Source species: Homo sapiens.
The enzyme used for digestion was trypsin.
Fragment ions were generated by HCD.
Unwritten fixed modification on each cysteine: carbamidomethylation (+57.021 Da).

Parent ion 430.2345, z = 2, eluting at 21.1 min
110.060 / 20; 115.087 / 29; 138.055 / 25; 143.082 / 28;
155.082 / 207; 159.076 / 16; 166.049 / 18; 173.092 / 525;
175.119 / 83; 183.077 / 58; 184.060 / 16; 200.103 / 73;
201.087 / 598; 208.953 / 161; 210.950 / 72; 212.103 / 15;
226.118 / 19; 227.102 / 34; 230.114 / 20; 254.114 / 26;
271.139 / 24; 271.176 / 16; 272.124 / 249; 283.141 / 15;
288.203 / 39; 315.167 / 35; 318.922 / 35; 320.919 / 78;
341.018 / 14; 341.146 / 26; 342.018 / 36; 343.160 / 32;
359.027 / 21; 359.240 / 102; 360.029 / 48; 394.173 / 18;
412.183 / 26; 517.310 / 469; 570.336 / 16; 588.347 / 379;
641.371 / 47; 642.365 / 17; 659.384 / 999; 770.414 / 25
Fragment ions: 175.119 y1 +R, 288.203 y2 +L, 359.240 y3 +A, 517.310 y5 +SA, 588.347 y6 +A, 659.384 y7 +A, 201.087 b2 +AQ[+0.9840], 272.124 b3 +A, 343.160 b4 +A, 271.176 y2-NH3, 570.336 y6-H2O, 641.371 y7-H2O, 770.414 y8-H2O, 183.077 b2-H2O, 184.060 b2-NH3, 254.114 b3-H2O, 412.183 b5-H2O, 173.092 a2, 315.167 a4, 115.087 internal-AA-CO, 143.082 internal-AA, 159.076 internal-AS, 212.103 internal-AAS-H2O, 230.114 internal-AAS
Putative IDs:
1. AQ[+0.9840]AASAALR [very high]
Molecular formula: C35H62N12O13
Calculated mass: 858.4559 Da
Mass error: -1.7 ppm
Share of listed intensity explained: 80%
Backbone bonds with an ion: 6 of 8
Protein match: Sodium- and chloride-dependent glycine transporter 2 (SLC6A5, Q9Y345)
Position in protein: 87-95
Measured neutral mass: 858.454 Da